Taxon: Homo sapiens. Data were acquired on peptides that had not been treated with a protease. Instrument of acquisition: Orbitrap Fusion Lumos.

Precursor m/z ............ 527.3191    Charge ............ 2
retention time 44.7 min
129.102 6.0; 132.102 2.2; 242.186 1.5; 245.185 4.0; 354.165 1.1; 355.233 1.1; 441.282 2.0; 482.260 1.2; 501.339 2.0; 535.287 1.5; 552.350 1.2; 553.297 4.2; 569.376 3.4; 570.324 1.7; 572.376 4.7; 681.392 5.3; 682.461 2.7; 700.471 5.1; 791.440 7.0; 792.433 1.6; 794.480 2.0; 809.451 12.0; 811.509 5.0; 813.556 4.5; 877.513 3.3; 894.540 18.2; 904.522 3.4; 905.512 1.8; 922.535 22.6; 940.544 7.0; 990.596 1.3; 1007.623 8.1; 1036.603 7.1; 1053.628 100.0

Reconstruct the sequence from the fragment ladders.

Taking the precursor at m/z 527.3191 with its charge of 2+, we get a neutral mass of 1052.624 Da.

y ions, from the C-terminus, starting at water plus a proton (19.018):
y1 132.102: +113.084 = L/I
y2 245.185: +113.083 = L/I
y4 501.339: +256.154 = a gap, perhaps K + Q
y5 572.376: +71.037 = A
y6 700.471: +128.095 = K
y7 813.556: +113.085 = L/I
Step from the last y ion to MH+: 240.07 = a gap, perhaps C + H

b series, N-terminal end first, starting from the mass of a proton (1.007):
b? 354.165: +353.158 = an open gap
b? 482.260: +128.095 = K
b? 553.297: +71.037 = A
b? 681.392: +128.095 = K
b? 809.451: +128.059 = Q
b? 922.535: +113.084 = L/I
Between the last b ion and the whole peptide (MH+ - H2O): 113.09 = L/I

Putting the steps together: [240.07]LKAKQLL. This is not a full sequence. Read L as L or I.

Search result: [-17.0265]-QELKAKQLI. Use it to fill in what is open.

The gap of 240.07 is [-17.0265]-QE, calculated 240.075.
Calculated mass 1052.623 Da; observed 1052.624 Da.

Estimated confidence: firm, 99%
Labelled peaks:
m/z 132.102: y1
m/z 245.185: y2
m/z 501.339: y4
m/z 572.376: y5
m/z 700.471: y6
m/z 813.556: y7
m/z 354.165: b3
m/z 482.260: b4
m/z 553.297: b5
m/z 681.392: b6
m/z 809.451: b7
m/z 922.535: b8
m/z 355.233: y3-H2O
m/z 535.287: b5-H2O
m/z 791.440: b7-H2O
m/z 904.522: b8-H2O
m/z 905.512: b8-NH3
m/z 894.540: a8
m/z 1053.628: precursor
m/z 441.282: internal AKQL